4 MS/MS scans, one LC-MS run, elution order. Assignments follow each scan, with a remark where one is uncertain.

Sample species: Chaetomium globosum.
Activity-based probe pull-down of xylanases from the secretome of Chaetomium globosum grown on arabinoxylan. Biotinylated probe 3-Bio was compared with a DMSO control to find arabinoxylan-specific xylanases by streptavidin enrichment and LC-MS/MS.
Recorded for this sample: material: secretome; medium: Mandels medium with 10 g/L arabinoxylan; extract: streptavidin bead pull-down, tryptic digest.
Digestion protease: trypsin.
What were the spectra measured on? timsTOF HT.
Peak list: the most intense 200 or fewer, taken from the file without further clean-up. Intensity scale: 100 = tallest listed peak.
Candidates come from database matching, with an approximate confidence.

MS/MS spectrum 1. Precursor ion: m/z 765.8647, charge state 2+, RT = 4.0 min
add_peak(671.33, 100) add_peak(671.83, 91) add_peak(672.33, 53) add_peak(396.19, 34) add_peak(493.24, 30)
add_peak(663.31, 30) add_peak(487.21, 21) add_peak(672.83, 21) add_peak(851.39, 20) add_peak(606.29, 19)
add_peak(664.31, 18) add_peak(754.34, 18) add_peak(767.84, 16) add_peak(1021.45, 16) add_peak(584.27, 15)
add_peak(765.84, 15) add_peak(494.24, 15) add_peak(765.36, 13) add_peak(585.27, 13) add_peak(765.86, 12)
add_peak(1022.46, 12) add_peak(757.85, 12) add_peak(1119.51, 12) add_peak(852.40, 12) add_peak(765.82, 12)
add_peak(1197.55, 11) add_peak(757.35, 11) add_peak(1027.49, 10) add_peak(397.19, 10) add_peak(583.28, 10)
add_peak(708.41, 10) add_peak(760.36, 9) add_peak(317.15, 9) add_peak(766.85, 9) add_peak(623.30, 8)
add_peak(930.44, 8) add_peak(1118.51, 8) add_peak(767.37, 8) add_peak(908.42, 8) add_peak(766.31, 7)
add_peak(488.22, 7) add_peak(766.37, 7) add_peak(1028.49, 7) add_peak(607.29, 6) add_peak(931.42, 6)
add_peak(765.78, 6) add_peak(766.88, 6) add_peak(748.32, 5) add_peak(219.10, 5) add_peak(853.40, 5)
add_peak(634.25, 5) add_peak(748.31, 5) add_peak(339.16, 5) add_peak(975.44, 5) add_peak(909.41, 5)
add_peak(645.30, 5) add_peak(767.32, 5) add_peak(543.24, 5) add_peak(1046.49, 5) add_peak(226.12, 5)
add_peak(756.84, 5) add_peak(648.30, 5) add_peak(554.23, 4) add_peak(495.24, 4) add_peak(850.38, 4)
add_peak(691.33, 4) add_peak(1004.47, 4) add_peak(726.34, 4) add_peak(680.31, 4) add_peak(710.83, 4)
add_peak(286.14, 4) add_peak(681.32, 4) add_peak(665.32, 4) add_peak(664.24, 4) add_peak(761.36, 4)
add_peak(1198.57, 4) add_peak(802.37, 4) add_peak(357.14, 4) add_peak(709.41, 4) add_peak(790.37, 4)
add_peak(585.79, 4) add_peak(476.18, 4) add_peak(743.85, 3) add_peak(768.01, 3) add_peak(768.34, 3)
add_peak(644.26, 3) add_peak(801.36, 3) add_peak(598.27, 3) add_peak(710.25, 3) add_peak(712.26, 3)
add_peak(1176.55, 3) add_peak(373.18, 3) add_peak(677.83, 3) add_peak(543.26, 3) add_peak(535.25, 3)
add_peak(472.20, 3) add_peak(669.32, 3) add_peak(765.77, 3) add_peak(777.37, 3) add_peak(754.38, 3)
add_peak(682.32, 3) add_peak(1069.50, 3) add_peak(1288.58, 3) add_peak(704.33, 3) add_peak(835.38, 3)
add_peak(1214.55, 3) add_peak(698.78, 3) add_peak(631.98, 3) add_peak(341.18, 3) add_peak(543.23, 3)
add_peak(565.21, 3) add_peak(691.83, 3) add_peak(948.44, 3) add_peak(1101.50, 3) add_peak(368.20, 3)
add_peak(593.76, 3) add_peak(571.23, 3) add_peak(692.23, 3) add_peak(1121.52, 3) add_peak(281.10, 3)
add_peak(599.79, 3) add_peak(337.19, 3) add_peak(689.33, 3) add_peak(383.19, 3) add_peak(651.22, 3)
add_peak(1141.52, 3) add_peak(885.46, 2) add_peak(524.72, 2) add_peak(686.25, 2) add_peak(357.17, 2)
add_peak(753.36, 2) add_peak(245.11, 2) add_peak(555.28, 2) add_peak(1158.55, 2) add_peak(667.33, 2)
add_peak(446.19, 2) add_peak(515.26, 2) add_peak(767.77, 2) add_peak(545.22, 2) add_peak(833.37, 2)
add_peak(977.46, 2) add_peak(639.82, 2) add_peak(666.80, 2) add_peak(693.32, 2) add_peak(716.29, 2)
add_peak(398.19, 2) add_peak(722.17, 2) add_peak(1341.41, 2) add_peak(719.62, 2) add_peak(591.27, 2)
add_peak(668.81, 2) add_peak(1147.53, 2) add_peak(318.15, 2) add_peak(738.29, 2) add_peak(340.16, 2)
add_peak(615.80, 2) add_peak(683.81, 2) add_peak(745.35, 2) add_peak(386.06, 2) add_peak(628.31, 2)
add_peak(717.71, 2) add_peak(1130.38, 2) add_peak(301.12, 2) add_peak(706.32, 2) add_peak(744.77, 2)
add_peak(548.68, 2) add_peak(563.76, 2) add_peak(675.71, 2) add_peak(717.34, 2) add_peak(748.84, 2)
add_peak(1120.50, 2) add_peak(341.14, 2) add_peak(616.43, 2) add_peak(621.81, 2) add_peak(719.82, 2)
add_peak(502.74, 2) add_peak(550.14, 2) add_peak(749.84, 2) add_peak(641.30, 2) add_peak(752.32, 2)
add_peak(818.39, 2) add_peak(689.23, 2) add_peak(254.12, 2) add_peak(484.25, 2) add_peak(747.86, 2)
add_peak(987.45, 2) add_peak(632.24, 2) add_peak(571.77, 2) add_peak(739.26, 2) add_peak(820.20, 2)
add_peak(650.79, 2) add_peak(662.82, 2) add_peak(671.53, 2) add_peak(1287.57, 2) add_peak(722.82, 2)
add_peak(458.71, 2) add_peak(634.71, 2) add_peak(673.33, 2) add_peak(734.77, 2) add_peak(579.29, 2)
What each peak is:
- b3, 286.14
- b4, 383.19
- b6, 555.28
- y12^2, 671.33
- y12^2+i, 671.83
- y12^2+2i, 672.33
- y12^2+3i, 672.83
- y5, 689.33
- precursor-NH3^2, 756.84
- precursor-NH3^2+i, 757.35
- precursor-NH3^2+2i, 757.85
- y6, 790.37
- y9, 1046.49
Call: TSPPTAGQTSTYYR selected as M+1, very strong

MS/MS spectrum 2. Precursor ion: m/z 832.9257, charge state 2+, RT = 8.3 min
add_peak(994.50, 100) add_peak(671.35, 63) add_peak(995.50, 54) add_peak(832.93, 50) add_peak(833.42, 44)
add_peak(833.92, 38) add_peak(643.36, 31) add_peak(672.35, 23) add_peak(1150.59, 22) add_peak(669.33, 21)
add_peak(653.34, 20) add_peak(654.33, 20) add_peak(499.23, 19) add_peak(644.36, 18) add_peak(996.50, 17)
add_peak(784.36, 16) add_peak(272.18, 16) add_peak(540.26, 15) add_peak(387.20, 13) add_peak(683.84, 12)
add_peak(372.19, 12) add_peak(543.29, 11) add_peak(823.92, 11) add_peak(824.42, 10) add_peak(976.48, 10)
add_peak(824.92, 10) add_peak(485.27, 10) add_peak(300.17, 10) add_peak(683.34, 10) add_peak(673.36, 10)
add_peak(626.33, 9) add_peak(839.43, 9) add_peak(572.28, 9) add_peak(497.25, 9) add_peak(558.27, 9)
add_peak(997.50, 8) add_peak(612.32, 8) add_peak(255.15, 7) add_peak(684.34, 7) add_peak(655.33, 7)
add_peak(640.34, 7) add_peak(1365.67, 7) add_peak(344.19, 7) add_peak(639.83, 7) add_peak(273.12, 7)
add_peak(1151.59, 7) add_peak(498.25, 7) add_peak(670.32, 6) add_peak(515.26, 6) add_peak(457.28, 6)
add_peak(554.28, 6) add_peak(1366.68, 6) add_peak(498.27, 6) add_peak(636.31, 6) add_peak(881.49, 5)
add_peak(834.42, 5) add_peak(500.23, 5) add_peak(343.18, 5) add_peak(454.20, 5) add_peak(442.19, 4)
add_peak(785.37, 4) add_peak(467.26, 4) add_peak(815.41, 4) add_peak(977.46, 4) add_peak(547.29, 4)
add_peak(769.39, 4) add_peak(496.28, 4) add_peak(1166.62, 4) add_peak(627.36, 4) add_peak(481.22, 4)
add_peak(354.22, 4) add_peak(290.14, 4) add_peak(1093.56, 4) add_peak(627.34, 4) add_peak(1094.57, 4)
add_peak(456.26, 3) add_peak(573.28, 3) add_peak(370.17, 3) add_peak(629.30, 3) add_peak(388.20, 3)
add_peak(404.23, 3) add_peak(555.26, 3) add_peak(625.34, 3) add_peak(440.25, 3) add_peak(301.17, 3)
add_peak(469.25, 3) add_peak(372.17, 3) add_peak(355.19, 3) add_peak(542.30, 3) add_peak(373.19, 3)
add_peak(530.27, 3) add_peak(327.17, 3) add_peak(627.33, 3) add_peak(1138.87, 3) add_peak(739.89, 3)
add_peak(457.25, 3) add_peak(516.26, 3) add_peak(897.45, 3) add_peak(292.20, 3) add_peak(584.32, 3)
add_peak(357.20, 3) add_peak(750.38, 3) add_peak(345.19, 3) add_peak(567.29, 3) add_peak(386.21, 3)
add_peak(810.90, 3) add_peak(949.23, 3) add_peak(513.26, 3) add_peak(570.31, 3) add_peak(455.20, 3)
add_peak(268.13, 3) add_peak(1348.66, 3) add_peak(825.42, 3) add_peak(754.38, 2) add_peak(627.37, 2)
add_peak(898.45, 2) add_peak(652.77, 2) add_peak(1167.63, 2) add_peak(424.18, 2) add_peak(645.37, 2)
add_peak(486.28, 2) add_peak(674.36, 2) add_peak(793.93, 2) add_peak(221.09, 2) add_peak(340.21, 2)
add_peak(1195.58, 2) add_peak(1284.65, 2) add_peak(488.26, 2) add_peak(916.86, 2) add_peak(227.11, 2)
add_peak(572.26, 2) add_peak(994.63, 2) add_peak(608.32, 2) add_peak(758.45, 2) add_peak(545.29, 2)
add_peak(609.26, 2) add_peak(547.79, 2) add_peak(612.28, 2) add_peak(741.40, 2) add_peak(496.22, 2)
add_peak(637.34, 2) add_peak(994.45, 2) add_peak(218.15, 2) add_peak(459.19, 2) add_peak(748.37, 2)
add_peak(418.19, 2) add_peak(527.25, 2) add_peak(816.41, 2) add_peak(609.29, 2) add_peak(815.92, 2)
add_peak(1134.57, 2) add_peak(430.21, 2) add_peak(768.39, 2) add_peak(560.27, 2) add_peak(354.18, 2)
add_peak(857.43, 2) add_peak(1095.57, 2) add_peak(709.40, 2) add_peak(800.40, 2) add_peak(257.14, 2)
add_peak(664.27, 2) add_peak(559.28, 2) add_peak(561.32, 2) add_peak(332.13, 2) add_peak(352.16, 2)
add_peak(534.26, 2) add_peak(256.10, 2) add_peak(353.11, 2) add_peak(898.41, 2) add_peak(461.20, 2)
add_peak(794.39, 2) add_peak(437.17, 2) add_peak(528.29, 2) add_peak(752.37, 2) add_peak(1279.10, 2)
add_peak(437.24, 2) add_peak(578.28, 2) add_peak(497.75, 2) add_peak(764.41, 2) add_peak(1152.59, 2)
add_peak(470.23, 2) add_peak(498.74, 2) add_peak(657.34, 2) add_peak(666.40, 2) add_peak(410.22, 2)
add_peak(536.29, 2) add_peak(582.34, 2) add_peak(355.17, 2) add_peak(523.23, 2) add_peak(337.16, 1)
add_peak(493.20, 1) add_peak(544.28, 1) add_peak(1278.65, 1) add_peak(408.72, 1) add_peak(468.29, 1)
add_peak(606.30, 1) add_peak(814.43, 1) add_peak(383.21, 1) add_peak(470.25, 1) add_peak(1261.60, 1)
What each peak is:
- y2, 227.11
- a2, 272.18
- internal SQG, 273.12
- b2, 300.17
- b2+i, 301.17
- y3-H2O, 337.16
- y3, 355.17
- internal SQGV, 372.19
- internal LSQG, 386.21
- b3, 387.20
- b3+i, 388.20
- y5-H2O, 481.22
- internal PIDGI, 496.28
- b4-H2O, 497.25
- y5, 499.23
- y5+i, 500.23
- b4, 515.26
- b4+i, 516.26
- y11^2, 547.29
- y11^2+i, 547.79
- b5-H2O, 554.28
- b5-NH3, 555.26
- y12-NH3^2, 567.29
- b5, 572.28
- y6, 612.32
- y13^2, 639.83
- a6, 643.36
- a6+i, 644.36
- b6-H2O, 653.34
- b6-NH3, 654.33
- y7, 669.33
- b6, 671.35
- y14^2, 683.34
- y14^2+i, 683.84
- y14^2+2i, 684.34
- y15^2, 739.89
- b7-H2O, 750.38
- y8, 784.36
- precursor-H2O^2, 823.92
- precursor-H2O^2+i, 824.42
- precursor-H2O^2+2i, 824.92
- precursor-H2O^2+3i, 825.42
- precursor^2, 832.93
- precursor^2+i, 833.42
- precursor^2+2i, 833.92
- b8, 881.49
- y9, 897.45
- y9+i, 898.45
- y10-H2O, 976.48
- y10-NH3, 977.46
- y10, 994.50
- y10+i, 995.50
- y10+2i, 996.50
- y11, 1093.56
- y11+i, 1094.57
- y11+2i, 1095.57
- y12, 1150.59
- y12+i, 1151.59
- y12+2i, 1152.59
- b11, 1166.62
- b11+i, 1167.63
- y13-NH3, 1261.60
- y13, 1278.65
- y14-NH3, 1348.66
- y14, 1365.67
- y14+i, 1366.68
Call: WLSQGVPIDGIGSQAH, very strong

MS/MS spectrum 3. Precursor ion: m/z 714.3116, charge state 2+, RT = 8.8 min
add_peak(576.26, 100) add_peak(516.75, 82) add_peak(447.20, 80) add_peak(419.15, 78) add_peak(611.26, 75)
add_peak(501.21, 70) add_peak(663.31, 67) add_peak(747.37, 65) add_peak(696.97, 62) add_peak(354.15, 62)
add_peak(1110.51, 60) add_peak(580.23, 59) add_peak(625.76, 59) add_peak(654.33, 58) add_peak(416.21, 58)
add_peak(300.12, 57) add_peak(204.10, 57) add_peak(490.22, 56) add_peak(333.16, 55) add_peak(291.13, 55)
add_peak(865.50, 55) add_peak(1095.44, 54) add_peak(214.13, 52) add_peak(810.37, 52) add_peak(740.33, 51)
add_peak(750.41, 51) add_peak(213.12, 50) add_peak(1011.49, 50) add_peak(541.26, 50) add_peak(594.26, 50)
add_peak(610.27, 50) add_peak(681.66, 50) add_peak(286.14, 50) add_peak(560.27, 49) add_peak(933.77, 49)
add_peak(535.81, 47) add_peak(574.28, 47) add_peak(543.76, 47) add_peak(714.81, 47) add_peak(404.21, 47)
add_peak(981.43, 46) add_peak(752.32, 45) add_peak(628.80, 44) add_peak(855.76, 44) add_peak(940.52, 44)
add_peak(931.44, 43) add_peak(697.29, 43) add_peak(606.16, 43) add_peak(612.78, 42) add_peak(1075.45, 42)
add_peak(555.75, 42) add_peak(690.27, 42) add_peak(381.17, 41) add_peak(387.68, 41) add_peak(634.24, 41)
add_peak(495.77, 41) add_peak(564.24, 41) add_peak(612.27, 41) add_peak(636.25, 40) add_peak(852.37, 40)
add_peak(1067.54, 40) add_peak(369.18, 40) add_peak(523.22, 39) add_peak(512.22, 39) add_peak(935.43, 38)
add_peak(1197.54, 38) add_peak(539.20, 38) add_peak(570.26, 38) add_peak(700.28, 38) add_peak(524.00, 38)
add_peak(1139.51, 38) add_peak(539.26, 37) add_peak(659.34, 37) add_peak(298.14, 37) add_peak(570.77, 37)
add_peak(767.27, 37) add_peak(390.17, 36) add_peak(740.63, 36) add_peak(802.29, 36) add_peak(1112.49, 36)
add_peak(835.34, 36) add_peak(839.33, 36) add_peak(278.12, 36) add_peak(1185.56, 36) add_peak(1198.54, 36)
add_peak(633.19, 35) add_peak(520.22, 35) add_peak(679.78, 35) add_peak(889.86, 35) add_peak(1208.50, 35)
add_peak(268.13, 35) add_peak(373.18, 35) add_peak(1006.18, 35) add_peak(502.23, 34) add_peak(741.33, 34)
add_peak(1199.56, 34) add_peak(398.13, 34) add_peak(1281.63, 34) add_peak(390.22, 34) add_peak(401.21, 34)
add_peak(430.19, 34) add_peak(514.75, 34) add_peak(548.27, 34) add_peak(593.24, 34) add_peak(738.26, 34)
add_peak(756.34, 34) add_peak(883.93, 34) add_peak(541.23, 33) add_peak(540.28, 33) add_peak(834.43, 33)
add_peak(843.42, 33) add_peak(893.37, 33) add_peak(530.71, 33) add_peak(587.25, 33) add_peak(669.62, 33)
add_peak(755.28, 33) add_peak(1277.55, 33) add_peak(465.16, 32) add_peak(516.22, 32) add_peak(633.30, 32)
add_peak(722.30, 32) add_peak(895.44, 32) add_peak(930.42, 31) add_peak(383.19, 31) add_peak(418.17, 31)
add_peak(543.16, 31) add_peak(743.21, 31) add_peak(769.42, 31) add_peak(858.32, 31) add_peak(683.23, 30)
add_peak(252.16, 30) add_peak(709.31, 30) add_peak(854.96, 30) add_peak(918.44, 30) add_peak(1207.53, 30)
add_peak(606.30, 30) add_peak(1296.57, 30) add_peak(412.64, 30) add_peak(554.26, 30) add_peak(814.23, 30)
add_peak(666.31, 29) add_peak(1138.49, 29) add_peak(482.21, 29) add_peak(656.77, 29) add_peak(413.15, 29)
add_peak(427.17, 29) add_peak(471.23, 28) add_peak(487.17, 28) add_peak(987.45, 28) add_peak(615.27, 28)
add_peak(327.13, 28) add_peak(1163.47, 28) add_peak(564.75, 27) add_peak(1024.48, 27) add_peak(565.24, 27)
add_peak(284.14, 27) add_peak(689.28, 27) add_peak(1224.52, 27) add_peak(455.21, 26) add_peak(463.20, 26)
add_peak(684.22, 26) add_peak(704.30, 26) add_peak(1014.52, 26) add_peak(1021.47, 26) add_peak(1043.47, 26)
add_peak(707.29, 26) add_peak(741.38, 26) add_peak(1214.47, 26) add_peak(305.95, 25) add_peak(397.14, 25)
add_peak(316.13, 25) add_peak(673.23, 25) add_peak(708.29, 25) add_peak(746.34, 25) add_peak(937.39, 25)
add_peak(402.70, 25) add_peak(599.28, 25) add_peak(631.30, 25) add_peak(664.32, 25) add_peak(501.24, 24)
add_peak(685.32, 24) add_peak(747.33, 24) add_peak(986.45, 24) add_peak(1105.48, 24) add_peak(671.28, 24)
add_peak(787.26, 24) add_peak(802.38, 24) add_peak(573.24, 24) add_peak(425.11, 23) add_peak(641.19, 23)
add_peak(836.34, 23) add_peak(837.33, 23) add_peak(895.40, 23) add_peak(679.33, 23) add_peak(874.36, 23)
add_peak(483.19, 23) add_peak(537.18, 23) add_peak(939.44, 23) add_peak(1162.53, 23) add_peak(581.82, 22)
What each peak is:
- y2, 204.10
- y3, 291.13
- b3-NH3, 316.13
- b3, 333.16
- y4, 404.21
- b4, 447.20
- y5-H2O, 501.24
- y5-NH3, 502.23
- y6, 576.26
- b5-NH3, 593.24
- b5, 610.27
- b6-NH3, 707.29
- b7-NH3, 835.34
- b7, 852.37
- y9, 981.43
- b11, 1224.52
- b12-H2O, 1277.55
Call: GQFNYNQGDISAN, moderate

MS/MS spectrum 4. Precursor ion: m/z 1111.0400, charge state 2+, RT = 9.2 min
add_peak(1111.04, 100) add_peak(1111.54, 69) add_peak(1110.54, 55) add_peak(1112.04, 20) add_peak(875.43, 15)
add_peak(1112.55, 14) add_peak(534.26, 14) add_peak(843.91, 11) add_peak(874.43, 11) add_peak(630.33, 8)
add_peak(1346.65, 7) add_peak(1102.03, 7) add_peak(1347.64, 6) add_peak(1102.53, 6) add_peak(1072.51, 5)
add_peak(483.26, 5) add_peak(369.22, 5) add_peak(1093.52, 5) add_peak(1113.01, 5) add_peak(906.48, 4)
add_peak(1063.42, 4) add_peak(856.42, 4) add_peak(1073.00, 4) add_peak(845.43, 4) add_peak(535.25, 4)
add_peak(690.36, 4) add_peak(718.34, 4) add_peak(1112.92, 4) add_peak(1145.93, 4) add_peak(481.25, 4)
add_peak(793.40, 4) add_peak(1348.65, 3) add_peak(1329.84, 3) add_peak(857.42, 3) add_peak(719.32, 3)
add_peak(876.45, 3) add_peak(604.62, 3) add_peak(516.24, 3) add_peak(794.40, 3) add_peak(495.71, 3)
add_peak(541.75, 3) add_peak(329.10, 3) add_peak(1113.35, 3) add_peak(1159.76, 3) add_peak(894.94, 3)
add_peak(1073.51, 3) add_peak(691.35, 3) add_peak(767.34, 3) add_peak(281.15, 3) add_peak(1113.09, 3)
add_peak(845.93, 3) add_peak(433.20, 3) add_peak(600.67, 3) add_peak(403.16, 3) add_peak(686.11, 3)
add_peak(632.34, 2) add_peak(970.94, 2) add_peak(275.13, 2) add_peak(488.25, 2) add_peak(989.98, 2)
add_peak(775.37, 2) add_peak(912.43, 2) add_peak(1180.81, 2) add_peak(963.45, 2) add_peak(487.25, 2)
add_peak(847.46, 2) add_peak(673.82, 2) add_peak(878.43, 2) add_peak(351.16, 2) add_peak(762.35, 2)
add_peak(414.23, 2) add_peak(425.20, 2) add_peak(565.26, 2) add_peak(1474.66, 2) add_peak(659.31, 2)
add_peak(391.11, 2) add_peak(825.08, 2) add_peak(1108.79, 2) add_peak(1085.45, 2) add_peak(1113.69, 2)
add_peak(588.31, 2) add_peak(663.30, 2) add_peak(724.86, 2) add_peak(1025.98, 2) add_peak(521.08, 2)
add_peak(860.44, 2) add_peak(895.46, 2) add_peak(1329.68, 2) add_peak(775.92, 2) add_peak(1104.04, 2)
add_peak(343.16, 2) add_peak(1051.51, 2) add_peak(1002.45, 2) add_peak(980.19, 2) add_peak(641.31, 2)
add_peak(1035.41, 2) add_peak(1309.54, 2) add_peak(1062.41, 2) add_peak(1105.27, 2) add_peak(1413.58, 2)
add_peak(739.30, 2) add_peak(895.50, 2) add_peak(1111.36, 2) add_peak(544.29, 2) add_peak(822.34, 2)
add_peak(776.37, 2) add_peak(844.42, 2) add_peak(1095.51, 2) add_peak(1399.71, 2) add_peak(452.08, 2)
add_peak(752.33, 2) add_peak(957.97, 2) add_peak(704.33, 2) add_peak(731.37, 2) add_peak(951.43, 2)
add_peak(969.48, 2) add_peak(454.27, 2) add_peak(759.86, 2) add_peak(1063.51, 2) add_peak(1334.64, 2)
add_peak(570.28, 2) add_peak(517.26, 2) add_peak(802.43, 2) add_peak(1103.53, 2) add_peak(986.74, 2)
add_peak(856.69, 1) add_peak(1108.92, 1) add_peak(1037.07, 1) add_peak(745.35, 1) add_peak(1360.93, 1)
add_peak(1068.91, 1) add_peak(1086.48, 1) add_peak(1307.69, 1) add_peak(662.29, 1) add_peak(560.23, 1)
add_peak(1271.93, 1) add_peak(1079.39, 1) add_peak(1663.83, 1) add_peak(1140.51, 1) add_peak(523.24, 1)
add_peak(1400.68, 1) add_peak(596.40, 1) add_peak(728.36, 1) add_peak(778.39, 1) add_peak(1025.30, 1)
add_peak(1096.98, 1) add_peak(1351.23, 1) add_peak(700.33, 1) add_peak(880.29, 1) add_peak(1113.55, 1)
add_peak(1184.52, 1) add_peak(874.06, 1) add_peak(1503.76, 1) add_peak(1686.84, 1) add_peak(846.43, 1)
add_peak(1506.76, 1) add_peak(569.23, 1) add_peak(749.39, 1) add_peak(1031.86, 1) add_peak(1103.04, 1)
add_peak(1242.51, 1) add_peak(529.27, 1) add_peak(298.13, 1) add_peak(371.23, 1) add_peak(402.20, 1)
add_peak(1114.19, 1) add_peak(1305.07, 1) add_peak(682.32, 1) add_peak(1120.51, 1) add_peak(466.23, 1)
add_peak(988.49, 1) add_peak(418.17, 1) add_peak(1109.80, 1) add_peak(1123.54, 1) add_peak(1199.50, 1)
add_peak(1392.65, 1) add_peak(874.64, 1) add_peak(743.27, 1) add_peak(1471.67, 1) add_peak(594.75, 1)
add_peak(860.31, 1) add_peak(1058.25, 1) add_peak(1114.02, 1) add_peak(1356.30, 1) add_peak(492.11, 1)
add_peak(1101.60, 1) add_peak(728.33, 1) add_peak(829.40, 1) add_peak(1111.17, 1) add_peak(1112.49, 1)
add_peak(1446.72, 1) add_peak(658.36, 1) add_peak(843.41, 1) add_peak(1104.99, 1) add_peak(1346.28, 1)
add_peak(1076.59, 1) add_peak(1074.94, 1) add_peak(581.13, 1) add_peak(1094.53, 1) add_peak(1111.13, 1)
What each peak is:
- y3, 369.22
- b4, 433.20
- y4-NH3, 466.23
- y4, 483.26
- b5-H2O, 516.24
- b5, 534.26
- y5, 630.33
- y11^2, 673.82
- b7-H2O, 700.33
- b7, 718.34
- b8, 775.37
- b8+i, 776.37
- y6, 793.40
- y15^2, 843.91
- a9, 846.43
- b9-H2O, 856.42
- b9-H2O+i, 857.42
- b9, 874.43
- b9+i, 875.43
- y7, 906.48
- precursor-NH3^2, 1102.03
- precursor-NH3^2+i, 1102.53
- precursor-NH3^2+2i, 1103.04
- precursor-NH3^2+3i, 1103.53
- precursor^2, 1110.54
- precursor^2+i, 1111.04
- y11, 1346.65
- y15, 1686.84
Call: IGFDTPSGVPDNNLYFNPPR selected as M+1, very strong